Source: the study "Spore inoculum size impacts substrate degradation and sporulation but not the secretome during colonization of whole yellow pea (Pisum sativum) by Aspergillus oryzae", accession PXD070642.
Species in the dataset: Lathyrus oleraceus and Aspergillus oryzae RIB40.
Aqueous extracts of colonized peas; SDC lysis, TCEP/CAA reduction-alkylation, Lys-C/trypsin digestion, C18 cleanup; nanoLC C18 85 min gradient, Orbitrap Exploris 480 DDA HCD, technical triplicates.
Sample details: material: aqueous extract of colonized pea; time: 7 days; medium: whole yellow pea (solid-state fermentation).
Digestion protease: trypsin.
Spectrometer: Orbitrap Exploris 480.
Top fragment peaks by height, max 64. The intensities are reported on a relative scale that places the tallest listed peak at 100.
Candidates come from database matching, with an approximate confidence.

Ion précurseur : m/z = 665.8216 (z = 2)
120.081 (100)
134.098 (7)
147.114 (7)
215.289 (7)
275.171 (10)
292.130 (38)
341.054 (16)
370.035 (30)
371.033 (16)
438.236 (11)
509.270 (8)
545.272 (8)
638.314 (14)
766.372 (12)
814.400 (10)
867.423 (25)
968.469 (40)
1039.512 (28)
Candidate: SGFATTQEAYQK (fairly high, 90%)
Chemical formula: C58H87N15O21 | Mass error: +6.4 ppm | Share of listed intensity explained: 76% | Cleavages seen: 9 of 11 | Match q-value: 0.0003 | Protein's organism: Aspergillus oryzae | Measured neutral mass: 1329.629 Da | Residues whose order the peaks leave open: S1-F3
Assignments: 147.11: y1 +K; 275.17: y2 +Q; 438.24: y3 +Y; 509.27: y4 +A; 638.31: y5 +E; 766.37: y6 +Q; 867.42: y7 +T; 968.47: y8 +T; 1039.51: y9 +A; 292.13: b3 +SGF; 120.08: immonium F